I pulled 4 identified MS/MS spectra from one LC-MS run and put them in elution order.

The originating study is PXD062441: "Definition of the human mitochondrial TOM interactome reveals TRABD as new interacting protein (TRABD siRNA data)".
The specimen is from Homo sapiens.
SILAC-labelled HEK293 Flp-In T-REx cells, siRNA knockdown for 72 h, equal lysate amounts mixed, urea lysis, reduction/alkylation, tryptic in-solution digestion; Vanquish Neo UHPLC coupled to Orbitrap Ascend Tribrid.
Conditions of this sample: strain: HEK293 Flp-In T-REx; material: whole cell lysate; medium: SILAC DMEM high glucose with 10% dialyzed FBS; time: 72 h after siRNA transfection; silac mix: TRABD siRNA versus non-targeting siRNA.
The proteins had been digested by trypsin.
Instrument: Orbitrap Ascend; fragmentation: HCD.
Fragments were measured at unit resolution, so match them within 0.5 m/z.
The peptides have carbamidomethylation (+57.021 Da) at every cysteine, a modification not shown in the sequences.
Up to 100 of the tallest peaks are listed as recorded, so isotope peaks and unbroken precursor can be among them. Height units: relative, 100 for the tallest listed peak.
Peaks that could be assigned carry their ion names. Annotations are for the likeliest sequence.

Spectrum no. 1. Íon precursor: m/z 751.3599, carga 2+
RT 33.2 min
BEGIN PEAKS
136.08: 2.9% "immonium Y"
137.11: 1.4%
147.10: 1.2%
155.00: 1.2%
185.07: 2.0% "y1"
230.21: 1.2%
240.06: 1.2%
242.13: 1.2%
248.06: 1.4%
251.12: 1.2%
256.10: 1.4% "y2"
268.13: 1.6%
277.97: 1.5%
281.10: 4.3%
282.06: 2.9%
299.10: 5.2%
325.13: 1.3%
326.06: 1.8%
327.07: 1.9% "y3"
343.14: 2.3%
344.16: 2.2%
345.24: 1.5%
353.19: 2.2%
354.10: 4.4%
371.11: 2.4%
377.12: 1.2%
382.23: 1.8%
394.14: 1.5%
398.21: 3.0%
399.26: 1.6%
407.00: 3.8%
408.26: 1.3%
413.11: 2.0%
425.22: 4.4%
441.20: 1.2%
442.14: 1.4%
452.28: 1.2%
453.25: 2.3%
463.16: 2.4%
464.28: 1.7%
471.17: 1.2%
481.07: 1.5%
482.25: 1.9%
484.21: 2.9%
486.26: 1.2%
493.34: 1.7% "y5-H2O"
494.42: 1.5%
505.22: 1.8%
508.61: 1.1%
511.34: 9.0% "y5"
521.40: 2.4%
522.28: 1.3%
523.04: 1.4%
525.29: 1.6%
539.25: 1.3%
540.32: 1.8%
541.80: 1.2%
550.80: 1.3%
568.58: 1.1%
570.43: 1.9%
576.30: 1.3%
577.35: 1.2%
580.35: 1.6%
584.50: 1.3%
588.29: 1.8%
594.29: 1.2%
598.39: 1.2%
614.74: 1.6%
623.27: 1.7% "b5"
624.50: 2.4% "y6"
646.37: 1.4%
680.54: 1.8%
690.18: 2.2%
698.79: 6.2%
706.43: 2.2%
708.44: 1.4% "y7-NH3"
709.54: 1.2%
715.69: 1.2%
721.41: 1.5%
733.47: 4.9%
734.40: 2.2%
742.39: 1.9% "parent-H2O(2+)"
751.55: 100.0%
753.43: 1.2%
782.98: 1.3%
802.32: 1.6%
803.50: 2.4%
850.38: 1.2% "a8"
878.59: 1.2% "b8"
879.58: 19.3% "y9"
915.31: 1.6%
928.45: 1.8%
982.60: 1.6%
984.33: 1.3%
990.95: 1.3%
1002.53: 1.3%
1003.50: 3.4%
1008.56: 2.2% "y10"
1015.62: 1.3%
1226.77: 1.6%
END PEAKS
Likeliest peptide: TDYNEPGTIPSAAR[Label:13C(6)15N(4)] [99%]
Monoisotopic mass: 1500.7084 Da
Matched intensity: 16%
Protein's organism: Homo sapiens
Neutral mass: 1500.705 Da
Order not shown by the fragments: T1-N4, P6-T8, P10-S11

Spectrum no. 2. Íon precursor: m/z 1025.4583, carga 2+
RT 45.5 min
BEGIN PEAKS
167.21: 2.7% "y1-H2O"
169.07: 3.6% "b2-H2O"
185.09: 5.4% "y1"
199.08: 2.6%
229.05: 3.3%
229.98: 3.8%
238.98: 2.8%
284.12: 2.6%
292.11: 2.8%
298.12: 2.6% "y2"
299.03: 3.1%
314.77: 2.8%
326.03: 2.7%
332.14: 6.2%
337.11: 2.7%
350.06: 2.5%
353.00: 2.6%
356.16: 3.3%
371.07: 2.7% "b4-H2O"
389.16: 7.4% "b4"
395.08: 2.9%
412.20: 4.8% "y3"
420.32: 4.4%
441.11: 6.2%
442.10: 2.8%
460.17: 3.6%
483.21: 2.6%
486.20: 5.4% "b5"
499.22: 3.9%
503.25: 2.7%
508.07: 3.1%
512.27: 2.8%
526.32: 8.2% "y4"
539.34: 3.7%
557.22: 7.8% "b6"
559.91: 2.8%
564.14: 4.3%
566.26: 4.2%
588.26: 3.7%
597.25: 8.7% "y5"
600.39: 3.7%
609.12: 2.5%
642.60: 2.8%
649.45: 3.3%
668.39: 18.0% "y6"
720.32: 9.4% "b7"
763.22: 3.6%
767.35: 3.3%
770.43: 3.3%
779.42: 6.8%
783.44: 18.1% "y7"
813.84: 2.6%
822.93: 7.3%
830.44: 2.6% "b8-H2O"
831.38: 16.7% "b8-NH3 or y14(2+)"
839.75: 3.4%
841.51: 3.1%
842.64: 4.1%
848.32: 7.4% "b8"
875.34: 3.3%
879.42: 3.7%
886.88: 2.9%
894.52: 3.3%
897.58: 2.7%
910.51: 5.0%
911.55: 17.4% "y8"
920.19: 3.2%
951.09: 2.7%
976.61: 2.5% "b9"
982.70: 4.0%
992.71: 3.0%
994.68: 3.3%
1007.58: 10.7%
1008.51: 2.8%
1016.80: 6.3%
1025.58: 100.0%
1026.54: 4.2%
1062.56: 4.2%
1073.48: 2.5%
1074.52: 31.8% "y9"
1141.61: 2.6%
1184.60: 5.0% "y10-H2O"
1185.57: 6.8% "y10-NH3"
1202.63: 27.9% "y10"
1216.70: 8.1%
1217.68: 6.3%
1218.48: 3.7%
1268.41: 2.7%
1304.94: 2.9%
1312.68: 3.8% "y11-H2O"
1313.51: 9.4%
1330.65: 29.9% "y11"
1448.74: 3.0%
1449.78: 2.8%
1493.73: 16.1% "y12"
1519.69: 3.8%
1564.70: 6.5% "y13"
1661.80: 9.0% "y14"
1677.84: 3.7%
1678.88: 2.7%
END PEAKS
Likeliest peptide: GESDPAYQQYQDAANNLR[Label:13C(6)15N(4)] [99%]
Monoisotopic mass: 2048.9063 Da
Matched intensity: 44%
Protein's organism: Homo sapiens
Neutral mass: 2048.902 Da
Order not shown by the fragments: G1-D4

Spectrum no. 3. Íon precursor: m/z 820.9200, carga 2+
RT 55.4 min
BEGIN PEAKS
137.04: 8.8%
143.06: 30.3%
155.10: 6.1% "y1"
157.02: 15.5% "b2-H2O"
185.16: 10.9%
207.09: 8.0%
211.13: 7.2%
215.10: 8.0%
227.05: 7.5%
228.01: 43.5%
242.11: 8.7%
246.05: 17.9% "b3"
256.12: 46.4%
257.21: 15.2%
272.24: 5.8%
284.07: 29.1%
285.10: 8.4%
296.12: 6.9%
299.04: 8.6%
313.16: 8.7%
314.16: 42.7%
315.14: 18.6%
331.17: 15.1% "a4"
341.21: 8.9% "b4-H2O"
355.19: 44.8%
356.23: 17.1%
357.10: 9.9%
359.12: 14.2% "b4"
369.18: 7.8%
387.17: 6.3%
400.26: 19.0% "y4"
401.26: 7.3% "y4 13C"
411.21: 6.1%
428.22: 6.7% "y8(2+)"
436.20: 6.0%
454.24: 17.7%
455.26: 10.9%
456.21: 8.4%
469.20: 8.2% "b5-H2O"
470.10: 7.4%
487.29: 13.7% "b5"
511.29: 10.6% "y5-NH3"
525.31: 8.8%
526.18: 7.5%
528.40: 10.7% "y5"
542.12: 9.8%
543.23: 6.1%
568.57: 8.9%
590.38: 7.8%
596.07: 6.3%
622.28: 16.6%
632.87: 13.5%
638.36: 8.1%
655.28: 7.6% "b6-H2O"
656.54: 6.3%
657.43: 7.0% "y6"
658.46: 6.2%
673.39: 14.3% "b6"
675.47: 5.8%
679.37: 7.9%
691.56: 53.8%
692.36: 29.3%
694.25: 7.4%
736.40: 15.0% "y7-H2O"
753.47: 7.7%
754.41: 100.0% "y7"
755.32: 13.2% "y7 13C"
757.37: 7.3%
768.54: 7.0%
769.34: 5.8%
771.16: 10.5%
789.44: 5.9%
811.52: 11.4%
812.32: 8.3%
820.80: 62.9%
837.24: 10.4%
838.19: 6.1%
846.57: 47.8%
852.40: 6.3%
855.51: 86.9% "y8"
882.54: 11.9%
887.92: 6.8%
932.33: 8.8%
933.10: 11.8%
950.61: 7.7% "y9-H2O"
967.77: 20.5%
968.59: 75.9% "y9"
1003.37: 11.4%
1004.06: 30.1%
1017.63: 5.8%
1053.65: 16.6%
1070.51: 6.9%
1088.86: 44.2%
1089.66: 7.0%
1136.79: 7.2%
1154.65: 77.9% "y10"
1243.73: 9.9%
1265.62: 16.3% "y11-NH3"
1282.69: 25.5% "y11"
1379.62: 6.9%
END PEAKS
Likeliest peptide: SSALQWLTPEQTSGK[Label:13C(6)15N(2)] [99%]
Monoisotopic mass: 1639.8297 Da
Matched intensity: 36%
Protein's organism: Homo sapiens
Neutral mass: 1639.825 Da
Order not shown by the fragments: S1-A3, T12-G14

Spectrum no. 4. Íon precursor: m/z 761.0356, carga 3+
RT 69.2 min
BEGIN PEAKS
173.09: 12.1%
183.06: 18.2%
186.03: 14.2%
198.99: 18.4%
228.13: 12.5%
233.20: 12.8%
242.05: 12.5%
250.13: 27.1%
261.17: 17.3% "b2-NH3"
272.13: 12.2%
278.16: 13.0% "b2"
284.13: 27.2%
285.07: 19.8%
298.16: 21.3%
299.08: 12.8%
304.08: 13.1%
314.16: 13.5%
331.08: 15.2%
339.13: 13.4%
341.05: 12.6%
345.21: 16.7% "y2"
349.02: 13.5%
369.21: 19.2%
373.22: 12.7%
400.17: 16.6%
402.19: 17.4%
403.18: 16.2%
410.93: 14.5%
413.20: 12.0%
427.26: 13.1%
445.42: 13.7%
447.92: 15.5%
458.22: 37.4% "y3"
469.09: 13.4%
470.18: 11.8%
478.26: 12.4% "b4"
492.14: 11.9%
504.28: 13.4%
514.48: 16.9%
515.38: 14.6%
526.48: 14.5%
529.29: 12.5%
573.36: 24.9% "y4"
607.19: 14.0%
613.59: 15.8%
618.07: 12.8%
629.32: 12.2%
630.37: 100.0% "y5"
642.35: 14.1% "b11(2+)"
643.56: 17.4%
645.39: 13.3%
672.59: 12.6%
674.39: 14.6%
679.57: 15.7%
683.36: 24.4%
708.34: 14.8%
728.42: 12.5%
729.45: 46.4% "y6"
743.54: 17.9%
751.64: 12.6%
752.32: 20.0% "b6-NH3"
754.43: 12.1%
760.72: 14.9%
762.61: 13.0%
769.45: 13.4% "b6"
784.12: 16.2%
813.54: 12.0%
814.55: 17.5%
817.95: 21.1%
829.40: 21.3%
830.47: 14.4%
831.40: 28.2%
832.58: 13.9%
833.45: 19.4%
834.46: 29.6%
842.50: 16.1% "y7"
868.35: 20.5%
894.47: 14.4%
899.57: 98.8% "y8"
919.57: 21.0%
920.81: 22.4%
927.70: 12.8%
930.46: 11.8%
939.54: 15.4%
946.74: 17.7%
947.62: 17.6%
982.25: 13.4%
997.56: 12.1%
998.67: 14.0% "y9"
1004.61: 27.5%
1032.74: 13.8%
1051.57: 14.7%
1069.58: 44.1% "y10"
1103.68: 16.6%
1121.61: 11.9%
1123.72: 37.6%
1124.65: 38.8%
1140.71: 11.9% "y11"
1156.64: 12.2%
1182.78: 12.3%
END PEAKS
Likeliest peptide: NYAEYQVCLAAVGLVGDLCR[Label:13C(6)15N(4)] [99%]
Monoisotopic mass: 2280.0906 Da
Matched intensity: 27%
Protein's organism: Homo sapiens
Neutral mass: 2280.085 Da
Order not shown by the fragments: N1-Y2, A3-E4, Y5-Q6, V7-L9, C19-R20